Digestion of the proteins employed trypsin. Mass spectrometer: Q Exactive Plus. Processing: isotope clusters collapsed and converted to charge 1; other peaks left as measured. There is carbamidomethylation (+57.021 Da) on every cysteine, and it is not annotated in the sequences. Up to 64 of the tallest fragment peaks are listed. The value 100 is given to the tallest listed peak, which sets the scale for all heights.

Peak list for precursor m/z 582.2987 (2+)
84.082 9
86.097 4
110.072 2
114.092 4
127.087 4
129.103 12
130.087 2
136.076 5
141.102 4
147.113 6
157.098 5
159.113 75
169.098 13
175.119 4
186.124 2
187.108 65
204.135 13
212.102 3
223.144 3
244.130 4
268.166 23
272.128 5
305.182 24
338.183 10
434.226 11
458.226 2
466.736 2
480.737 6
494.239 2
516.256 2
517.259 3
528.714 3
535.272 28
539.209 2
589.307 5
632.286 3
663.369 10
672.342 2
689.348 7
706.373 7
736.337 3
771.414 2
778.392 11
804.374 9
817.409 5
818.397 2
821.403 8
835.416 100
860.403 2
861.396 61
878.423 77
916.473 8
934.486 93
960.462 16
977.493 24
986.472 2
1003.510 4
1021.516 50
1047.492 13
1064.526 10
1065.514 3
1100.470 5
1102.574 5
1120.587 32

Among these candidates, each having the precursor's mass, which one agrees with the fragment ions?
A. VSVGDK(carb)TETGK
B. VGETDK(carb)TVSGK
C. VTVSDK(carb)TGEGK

Final answer: A, VSVGDK(carb)TETGK. Ion types: b and y; matched: 14 for A, 6 for B and 5 for C.

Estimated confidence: highly likely
Fragment assignments: {"84.082": "imm. K-NH3", "129.103": "y_1-H2O", "130.087": "y_1-NH3", "147.113": "y_1", "157.098": "int(VG)", "159.113": "a_2", "169.098": "b_2-H2O", "186.124": "y_2-H2O", "187.108": "b_2", "204.135": "y_2", "244.130": "int(SVG)", "268.166": "b_3-H2O", "305.182": "y_3", "434.226": "y_4", "458.226": "b_5", "480.737": "b_9²⁺", "517.259": "y_5-H2O", "535.272": "y_5", "689.348": "y_6-NH3", "706.373": "y_6", "804.374": "y_7-NH3", "821.403": "y_7", "861.396": "y_8-NH3", "878.423": "y_8", "960.462": "b_9", "977.493": "y_9", "1047.492": "y_10-NH3", "1064.526": "y_10"}